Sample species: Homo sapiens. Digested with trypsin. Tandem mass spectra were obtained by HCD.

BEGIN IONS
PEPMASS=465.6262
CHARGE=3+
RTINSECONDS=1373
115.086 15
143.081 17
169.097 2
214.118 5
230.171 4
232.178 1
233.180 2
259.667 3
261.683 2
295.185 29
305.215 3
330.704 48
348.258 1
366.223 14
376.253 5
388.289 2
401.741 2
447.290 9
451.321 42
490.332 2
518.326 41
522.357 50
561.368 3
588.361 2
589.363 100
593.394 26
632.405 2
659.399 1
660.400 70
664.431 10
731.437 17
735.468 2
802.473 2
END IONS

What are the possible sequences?
[TMTpro]-AAAAAAAAAK[TMTpro] - 0.99

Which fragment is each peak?
* 115.09 = AA-CO internal
* 143.08 = AA internal
* 214.12 = AAA internal
* 261.68 = y_2^2
* 305.22 = cleaved tag
* 348.26 = a_1
* 376.25 = b_1
* 447.29 = b_2
* 451.32 = y_1
* 490.33 = a_3
* 518.33 = b_3
* 522.36 = y_2
* 561.37 = a_4
* 589.36 = b_4
* 593.39 = y_3
* 632.41 = a_5
* 660.40 = b_5
* 664.43 = y_4
* 731.44 = b_6
* 735.47 = y_5
* 802.47 = b_7